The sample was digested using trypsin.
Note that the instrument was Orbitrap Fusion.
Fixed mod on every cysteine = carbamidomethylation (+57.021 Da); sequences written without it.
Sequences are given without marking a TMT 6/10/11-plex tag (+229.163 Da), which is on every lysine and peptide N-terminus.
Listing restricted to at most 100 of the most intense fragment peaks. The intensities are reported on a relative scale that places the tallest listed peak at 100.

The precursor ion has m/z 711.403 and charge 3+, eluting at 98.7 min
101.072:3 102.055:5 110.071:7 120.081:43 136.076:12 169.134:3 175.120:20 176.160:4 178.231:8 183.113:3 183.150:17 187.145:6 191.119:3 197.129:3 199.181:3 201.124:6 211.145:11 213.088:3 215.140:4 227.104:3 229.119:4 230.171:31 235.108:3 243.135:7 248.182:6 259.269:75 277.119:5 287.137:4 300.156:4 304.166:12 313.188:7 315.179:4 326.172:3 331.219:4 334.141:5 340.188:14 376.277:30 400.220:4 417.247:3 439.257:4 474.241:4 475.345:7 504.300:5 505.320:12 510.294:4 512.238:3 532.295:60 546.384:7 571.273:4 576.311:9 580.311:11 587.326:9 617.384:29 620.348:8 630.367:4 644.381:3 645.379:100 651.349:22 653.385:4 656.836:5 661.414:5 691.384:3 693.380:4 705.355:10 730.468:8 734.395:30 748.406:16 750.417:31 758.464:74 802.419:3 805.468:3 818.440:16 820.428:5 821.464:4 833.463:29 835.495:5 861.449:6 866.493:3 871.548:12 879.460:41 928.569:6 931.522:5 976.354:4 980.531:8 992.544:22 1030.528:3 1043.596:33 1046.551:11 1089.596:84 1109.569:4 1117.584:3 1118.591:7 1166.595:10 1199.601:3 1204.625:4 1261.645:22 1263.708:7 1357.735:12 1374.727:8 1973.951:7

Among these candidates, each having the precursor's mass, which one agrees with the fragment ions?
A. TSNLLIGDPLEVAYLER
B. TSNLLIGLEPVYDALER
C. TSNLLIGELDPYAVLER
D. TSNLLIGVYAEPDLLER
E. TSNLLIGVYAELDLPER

Which one? A, TSNLLIGDPLEVAYLER. Ion types: b and y; matched: 19 for A, 12 for B, 13 for C, 12 for D and 11 for E.

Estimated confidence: high, 90%
Annotation:
- b4, 645.379
- y9, 1089.596
- b5, 758.464
- b3, 532.295
- y7, 879.460
- b8, 1043.596
- whole tag, 230.171
- y6, 750.417
- a4, 617.384
- y8, 992.544
- y5, 651.349
- y11, 1261.645
- y1, 175.120
- internal-PL-CO, 183.150
- internal-PLE, 340.188
- y2, 304.166
- imm. Y, 136.076
- b6, 871.548
- y4, 580.311
- internal-PL, 211.145
- y12, 1374.727
- a5, 730.468
- internal-LE, 243.135
- b7, 928.569
- internal-EV-CO, 201.124
- y7-H2O, 861.449
- imm. E, 102.055
- a3, 504.300
- y10, 1204.625
- internal-EV, 229.119
- internal-PLEV, 439.257
- internal-LE-CO, 215.140
- y3-NH3, 400.220
- b1, 331.219
- y2-NH3, 287.137
- internal-PLEVA, 510.294
- internal-EVA, 300.156
- internal-DP, 213.088
- y3, 417.247
- internal-DPL, 326.172
- internal-AY, 235.108